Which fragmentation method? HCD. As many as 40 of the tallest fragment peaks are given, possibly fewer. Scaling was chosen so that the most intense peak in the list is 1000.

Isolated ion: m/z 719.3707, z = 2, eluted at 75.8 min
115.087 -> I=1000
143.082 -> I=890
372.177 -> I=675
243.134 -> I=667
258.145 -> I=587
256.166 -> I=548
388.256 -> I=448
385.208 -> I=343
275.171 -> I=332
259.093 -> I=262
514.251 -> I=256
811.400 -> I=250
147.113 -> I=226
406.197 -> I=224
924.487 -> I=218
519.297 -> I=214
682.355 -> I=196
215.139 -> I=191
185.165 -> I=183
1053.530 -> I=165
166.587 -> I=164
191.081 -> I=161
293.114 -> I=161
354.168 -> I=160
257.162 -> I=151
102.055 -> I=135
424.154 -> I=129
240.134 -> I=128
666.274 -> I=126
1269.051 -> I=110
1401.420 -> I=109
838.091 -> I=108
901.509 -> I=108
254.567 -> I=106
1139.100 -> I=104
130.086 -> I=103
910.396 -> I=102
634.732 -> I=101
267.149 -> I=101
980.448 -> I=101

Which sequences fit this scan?
(carb)-VLEEIEYMIQK
Assignment confidence: 0.99

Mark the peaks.
115.087 = a1, 143.082 = b1, 372.177 = int LEE, 243.134 = int LE, 258.145 = y2-NH3, 256.166 = b2, 388.256 = y3, 385.208 = b3, 275.171 = y2, 259.093 = int EE, 514.251 = b4, 811.400 = y6, 147.113 = y1, 406.197 = int IEY, 924.487 = y7, 519.297 = y4, 682.355 = y5, 215.139 = int LE-CO, 1053.530 = y8, 293.114 = int EY, 354.168 = int LEE-H2O, 257.162 = y2-H2O, 102.055 = E immonium, 424.154 = int EYM, 130.086 = y1-NH3

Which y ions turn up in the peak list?
y1, y2, y3, y4, y5, y6, y7 and y8.